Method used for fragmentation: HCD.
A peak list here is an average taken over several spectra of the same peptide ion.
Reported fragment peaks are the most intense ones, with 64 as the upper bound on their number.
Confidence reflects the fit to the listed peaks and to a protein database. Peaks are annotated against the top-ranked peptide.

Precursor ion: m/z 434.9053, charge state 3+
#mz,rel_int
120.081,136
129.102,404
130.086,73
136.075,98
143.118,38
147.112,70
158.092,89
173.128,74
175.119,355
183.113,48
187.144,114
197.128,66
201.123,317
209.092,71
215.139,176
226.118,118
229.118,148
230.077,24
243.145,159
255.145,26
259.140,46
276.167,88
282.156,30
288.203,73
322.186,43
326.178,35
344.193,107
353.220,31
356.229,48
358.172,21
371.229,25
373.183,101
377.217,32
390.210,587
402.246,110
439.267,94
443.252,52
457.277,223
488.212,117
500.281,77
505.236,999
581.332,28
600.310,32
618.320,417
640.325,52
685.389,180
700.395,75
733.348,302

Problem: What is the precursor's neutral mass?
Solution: With 1.00728 as the proton mass, (m/z − 1.00728) × 3 = 1301.694 Da.

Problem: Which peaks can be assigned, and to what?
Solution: 158.092 = y1-NH3; 175.119 = y1; 187.144 = internal-TL-CO; 197.128 = internal-TL-H2O; 201.123 = internal-LD-CO; 215.139 = internal-TL; 226.118 = b2-NH3; 229.118 = internal-LD; 230.077 = internal-DN; 243.145 = b2; 259.140 = y2-NH3; 276.167 = y2; 326.178 = b3-H2O; 344.193 = b3; 358.172 = y6-H2O^2; 373.183 = y3-NH3; 390.210 = y3; 439.267 = b4-H2O; 443.252 = internal-TLLD; 457.277 = b4; 488.212 = y4-NH3; 505.236 = y4; 600.310 = y5-H2O; 618.320 = y5; 685.389 = b6; 733.348 = y6

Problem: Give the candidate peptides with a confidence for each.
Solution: NKTLLDIDNTR (prob. 0.99)

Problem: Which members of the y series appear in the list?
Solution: y1, y2, y3, y4, y5 and y6.